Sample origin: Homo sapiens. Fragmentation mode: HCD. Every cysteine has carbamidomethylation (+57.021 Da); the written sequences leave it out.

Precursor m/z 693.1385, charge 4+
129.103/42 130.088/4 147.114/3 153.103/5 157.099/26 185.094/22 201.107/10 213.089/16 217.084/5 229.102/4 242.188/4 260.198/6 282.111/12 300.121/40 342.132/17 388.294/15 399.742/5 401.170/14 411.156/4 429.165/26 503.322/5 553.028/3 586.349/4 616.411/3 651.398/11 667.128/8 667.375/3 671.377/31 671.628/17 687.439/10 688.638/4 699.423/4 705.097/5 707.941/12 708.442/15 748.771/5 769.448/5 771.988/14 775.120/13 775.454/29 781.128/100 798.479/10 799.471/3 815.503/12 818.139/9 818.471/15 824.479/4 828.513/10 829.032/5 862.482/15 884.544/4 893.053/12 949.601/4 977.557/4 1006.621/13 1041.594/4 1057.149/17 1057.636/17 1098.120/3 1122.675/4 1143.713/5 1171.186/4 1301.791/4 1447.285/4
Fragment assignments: 129.103 = y1-H2O, 130.088 = y1-NH3, 147.114 = y1, 157.099 = a2, 185.094 = b2, 201.107 = int. PM-CO, 213.089 = int. PD, 229.102 = int. PM, 242.188 = y2-H2O, 260.198 = y2, 282.111 = b3-H2O, 300.121 = b3, 342.132 = int. PDE, 388.294 = y3, 399.742 = y7-NH3++, 401.170 = a4, 411.156 = b4-H2O, 429.165 = b4, 503.322 = y4, 616.411 = y5, 651.398 = y12++, 671.377 = y24++++, 671.628 = y24++++ M+1, 687.439 = y6, 688.638 = parent-H2O++++, 699.423 = y13-NH3++, 705.097 = y19+++, 707.941 = y13++, 708.442 = y13++ M+1, 748.771 = y20+++, 771.988 = y14++, 781.128 = y21+++, 798.479 = y7-NH3, 815.503 = y7, 862.482 = y23+++, 884.544 = y16-NH3++, 893.053 = y16++, 949.601 = y17++, 1006.621 = y18++, 1057.149 = y19++, 1122.675 = y20++, 1143.713 = y10, 1171.186 = y21++, 1301.791 = y12
Top hit: SPDEPMTNLELKISASLKQALDKLK 99%
Mods: none
Elemental formula: C121H209N31O40S
Bonds covered: 20 of 24
Source protein: Cysteine and histidine-rich domain-containing protein 1 (CHORDC1, Q9UHD1)
Protein positions: 110-134
Protein's organism: Homo sapiens
Neutral mass: 2768.525 Da
Order not fixed by the main ion series: E10-L11, S14-A15, S16-K18